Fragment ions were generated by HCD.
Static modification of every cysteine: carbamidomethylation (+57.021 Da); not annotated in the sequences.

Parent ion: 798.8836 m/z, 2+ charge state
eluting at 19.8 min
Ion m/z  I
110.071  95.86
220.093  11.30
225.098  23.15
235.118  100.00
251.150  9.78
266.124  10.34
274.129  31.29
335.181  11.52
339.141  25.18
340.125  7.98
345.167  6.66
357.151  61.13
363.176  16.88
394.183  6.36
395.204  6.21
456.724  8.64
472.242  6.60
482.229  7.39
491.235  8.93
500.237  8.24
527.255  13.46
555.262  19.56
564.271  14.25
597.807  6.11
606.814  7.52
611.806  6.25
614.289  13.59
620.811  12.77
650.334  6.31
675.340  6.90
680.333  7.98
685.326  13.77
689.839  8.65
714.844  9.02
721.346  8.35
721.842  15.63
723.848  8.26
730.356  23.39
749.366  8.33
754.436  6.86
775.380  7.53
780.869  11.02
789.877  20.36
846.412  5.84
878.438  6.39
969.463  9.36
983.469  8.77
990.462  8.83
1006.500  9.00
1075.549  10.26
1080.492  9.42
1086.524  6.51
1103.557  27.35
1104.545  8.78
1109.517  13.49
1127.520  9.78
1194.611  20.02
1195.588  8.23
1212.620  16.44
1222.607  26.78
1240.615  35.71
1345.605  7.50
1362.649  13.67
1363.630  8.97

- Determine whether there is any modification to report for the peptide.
  Modifications to report: none.

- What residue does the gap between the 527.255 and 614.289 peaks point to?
  Subtraction gives 87.034, which matches the residue mass of serine (S) (87.032).

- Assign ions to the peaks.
  110.07 -> H immonium, 220.09 -> y2, 225.10 -> int HS, 235.12 -> b2, 251.15 -> int LH, 266.12 -> int HQ, 274.13 -> b3-H2O, 335.18 -> a4, 339.14 -> y3-H2O, 340.13 -> y3-NH3, 345.17 -> b4-H2O, 357.15 -> y3, 363.18 -> b4, 394.18 -> int GAHQ, 395.20 -> int SGLH, 456.72 -> b9^2, 472.24 -> a5, 482.23 -> b5-H2O, 491.24 -> int PGAHQ, 500.24 -> b5, 527.26 -> y5, 555.26 -> b12-H2O^2, 564.27 -> b12^2, 611.81 -> b13-H2O^2, 614.29 -> y6, 620.81 -> b13^2, 680.33 -> b14-H2O^2, 721.35 -> y15-H2O^2, 721.84 -> y15-NH3^2, 723.85 -> b15-H2O^2, 730.36 -> y15^2, 789.88 -> p-H2O^2, 969.46 -> y10, 983.47 -> b10, 1080.49 -> y11-NH3, 1109.52 -> b12-H2O, 1127.52 -> b12, 1212.62 -> a13, 1222.61 -> b13-H2O, 1240.62 -> b13, 1345.61 -> y14-NH3, 1362.65 -> y14

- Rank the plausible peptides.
  HPGAHQGNLASGLHSN
How sure: 0.99

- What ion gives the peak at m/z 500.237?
  It is b5 at m/z 500.237: the first 5 residues (HPGAH), charge 1+.

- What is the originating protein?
  Tensin-1 (TNS1, Q9HBL0), residues 1379 to 1394.

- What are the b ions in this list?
  b2, b4, b5, b9, b10, b12 and b13.